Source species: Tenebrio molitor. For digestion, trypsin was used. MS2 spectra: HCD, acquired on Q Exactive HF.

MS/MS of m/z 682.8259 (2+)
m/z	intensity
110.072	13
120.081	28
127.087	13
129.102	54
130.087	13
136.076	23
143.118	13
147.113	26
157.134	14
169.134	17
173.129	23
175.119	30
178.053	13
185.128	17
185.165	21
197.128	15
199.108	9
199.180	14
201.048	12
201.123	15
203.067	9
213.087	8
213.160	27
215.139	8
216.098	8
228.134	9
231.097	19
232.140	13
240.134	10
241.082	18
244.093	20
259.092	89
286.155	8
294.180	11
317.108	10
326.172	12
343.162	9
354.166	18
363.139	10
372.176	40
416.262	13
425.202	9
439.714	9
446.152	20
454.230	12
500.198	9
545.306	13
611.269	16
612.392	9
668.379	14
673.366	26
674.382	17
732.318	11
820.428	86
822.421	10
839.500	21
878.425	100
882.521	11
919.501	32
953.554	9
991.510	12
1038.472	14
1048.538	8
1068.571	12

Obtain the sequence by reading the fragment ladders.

The precursor's neutral mass is 1363.637 Da, given m/z 682.8259 and charge 2+.

y ladder, starting at 19.018 for water plus a proton, read from the C-terminus:
y1 175.119: +156.101 = R
y2 232.140: +57.021 = G
y4 416.262: +184.122 = a mass that would fit A + L/I
y5 545.306: +129.044 = E
y6 673.366: +128.060 = Q
y7 820.428: +147.062 = F
y8 919.501: +99.073 = V
y9 1048.538: +129.037 = E
Remaining mass between the last y ion and MH+: 316.11 = a stretch that the mass alone does not identify

Reading from the N-terminal end, the b series starts at a proton (1.007):
b2 203.067: +202.060 = a mass that would fit A + M, or D + S
b3 317.108: +114.041 = N
b4 446.152: +129.044 = E

Combined: [202.060]NEVFQE[184.122]GR. These steps give only the mass of each gap.

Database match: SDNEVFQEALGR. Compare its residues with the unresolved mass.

202.060 = SD (calculated 202.059)
184.122 = AL (calculated 184.121)
The peptide's calculated mass is 1363.637 Da.

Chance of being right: 99%
Fragment assignments: imm. F at 120.081; y1 at 175.119; b2 at 203.067; y2 at 232.140; b3 at 317.108; internal NEV at 343.162; y4 at 416.262; b4 at 446.152; y5 at 545.306; y6 at 673.366; y7 at 820.428; y8 at 919.501; y9 at 1048.538
Looks chimeric with: EEIIPVAGEYDK/2 at m/z 681.84, with y1 at 147.113; b2 at 259.092; b3 at 372.176; y3 at 425.202; y5 at 611.269; y8 at 878.425; y9 at 991.510